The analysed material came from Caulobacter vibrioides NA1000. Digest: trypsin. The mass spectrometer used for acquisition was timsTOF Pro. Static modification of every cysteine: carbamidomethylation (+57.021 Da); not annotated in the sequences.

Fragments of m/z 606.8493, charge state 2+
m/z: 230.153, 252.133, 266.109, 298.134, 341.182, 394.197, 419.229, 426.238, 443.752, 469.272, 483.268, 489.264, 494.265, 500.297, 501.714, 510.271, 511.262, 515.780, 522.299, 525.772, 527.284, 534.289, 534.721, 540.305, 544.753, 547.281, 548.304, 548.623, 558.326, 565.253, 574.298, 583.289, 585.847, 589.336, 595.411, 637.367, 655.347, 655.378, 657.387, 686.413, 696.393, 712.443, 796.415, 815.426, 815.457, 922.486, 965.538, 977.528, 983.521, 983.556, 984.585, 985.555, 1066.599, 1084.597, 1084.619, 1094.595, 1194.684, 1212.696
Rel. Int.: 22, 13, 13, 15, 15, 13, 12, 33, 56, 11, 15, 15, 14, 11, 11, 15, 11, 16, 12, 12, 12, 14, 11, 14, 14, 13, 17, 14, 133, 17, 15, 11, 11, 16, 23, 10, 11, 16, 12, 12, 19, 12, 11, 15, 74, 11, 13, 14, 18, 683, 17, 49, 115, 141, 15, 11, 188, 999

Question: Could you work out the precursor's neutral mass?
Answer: Take the m/z, subtract 1.00728, multiply what remains by 2, and you get 1211.684 Da.

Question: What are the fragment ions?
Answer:
y6 558.326
y7 686.413
y8 815.457
y9^2+ 443.752
y10 983.556
y11 1084.597
b2 230.153
b5 527.284
b6 655.378
b11 1066.599
y6-H2O 540.305
y10-H2O 965.538
y10-H2O^2+ 483.268
y11-NH3^2+ 534.289
b6-H2O 637.367
b10-H2O 977.528
prec 1212.696
PATA internal 341.182
PAEK internal 426.238

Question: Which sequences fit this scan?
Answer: KTPAEKPATAAK
Estimated probability: 99%

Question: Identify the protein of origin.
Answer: ATP synthase subunit beta (atpD, Q9A2V9), residues 3 to 14.